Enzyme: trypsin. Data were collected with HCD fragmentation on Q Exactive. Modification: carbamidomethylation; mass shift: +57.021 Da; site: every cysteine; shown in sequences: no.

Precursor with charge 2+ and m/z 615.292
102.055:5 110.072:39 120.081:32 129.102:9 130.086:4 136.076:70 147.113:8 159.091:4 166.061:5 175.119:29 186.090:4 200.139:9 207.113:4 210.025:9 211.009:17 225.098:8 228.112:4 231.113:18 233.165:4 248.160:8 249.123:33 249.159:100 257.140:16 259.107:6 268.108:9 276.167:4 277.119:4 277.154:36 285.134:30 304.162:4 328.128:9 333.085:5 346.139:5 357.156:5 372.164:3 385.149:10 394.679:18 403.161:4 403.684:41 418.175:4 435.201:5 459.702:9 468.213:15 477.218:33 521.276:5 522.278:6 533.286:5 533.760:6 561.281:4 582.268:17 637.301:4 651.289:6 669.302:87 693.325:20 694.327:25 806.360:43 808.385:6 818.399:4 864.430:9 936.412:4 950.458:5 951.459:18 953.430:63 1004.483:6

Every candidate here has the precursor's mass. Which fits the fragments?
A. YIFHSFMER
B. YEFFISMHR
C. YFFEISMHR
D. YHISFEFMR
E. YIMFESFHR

A, YIFHSFMER. Tally of matched b and y ions: 12 for A, 2 for B, 2 for C, 3 for D and 5 for E.

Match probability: 99%
Identified fragments: 175.119 y1+; 304.162 y2+; 435.201 y3+; 582.268 y4+; 669.302 y5+; 806.360 y6+; 403.684 y6++; 953.430 y7+; 477.218 y7++; 533.760 y8++; 277.154 b2+; 561.281 b4+; 418.175 y3-NH3+; 651.289 y5-H2O+; 394.679 y6-H2O++; 468.213 y7-H2O++; 249.159 a2+; 533.286 a4+; 225.098 int. HS; 257.140 int. FH-CO; 285.134 int. FH; 372.164 int. FHS; 102.055 immonium E; 110.072 immonium H; 120.081 immonium F; 136.076 immonium Y